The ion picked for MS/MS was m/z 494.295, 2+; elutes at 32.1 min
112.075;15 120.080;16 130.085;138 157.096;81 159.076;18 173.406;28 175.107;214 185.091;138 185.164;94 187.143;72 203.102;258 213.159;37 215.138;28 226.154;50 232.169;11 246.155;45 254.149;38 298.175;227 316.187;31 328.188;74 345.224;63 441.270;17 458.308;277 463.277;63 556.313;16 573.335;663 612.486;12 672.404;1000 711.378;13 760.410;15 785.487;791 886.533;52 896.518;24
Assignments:
| m/z | ion |
|---|---|
| 246.155 | y_2 |
| 345.224 | y_3 |
| 458.308 | y_4 |
| 573.335 | y_5 |
| 672.404 | y_6 |
| 785.487 | y_7 |
| 886.533 | y_8 |
| 203.102 | b_2 |
| 316.187 | b_3 |
| 556.313 | y_5-NH3 |
| 328.188 | y_6-NH3²⁺ |
| 185.091 | b_2-H2O |
| 298.175 | b_3-H2O |
| 175.107 | a_2 |
| 185.164 | internal IV-CO |
| 187.143 | internal TI-CO |
| 213.159 | internal IV |
| 215.138 | internal TI |
| 441.270 | internal IVDL |
Peptide: TTIVDLVAR
P(correct): 0.99
Could also be: nothing close
Theoretical neutral mass: 986.5760 Da | Intensity explained: 89% | Cleavages seen: 7 of 8 | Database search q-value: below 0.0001 | From protein: Imidazole glycerol phosphate synthase subunit HisF (hisF, A0A0D8FRQ2) | Location: 60-68 | Organism: Ferrimicrobium acidiphilum | Order not fixed by the main ion series: A8-R9

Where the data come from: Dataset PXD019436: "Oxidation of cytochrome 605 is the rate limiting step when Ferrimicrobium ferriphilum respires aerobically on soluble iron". Organism(s): Ferrimicrobium acidiphilum DSM 19497. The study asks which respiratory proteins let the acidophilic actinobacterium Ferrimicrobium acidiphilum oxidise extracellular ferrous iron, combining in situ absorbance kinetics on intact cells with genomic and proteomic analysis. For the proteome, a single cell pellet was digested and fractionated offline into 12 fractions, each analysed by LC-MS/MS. Protein cleavage by trypsin. The instrument in this experiment was Orbitrap Fusion; ions were fragmented by HCD.